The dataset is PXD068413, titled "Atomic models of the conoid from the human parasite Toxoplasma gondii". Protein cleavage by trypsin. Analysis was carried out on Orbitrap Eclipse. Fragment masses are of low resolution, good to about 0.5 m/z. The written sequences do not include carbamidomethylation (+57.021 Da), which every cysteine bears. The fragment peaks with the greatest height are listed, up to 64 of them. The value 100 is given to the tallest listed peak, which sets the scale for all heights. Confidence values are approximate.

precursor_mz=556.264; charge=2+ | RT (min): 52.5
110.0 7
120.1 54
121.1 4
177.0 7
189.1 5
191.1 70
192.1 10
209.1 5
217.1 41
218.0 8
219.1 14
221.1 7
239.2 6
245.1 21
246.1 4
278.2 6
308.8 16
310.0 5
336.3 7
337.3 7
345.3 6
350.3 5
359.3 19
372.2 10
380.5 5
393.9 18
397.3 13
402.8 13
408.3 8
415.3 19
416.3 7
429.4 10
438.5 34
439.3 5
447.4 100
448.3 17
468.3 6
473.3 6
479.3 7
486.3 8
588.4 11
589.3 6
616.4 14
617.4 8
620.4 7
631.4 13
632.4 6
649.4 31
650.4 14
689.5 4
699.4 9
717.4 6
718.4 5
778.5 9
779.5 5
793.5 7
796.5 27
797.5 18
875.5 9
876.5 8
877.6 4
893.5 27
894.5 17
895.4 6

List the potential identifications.
AFPFYAHTSA [near certain, 99%]

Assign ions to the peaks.
120.1 is imm F; 177.0 is y2; 191.1 is a2; 219.1 is b2; 278.2 is y3; 397.3 is y4-18; 415.3 is y4; 416.3 is y4 M+1; 438.5 is y8-18^2; 447.4 is y8^2; 468.3 is y5-18; 486.3 is y5; 631.4 is y6-18; 632.4 is y6-18 M+1; 649.4 is y6; 650.4 is y6 M+1; 778.5 is y7-18; 779.5 is y7-18 M+1; 796.5 is y7; 797.5 is y7 M+1; 875.5 is y8-18; 893.5 is y8; 894.5 is y8 M+1